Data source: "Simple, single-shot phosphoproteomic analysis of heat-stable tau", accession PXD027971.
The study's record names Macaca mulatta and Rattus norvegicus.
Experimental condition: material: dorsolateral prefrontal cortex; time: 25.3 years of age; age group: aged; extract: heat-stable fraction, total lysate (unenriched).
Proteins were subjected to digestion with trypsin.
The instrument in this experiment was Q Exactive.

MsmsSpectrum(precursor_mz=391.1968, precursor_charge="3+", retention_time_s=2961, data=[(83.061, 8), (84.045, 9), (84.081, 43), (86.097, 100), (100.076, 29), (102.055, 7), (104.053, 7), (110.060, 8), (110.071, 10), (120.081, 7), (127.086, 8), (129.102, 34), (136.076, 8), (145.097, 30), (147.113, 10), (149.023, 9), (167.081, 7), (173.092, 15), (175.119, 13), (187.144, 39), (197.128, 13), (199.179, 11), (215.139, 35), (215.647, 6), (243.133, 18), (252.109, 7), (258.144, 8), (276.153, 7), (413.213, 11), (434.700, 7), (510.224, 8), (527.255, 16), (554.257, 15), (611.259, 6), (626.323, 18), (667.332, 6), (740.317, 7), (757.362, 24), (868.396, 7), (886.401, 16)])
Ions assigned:
147.113 → y1
276.153 → y2
413.213 → y3
527.255 → y4
626.323 → y5
757.362 → y6
886.401 → y7
173.092 → b2
129.102 → y1-18
258.144 → y2-18
510.224 → y4-17
868.396 → y7-18
434.700 → y7-18(2+)
145.097 → a2
187.144 → internal TL-28
197.128 → internal TL-18
215.139 → internal TL
243.133 → internal LE
252.109 → internal NH
84.045 → immonium E-18
84.081 → immonium K-17
86.097 → immonium L/I
102.055 → immonium E
104.053 → immonium M
110.071 → immonium H
Top hit: ATLEMVNHEK, probability 99%
Explained intensity: 77%
Bond coverage: 8 of 9
Residues the ladder does not order: A1-T2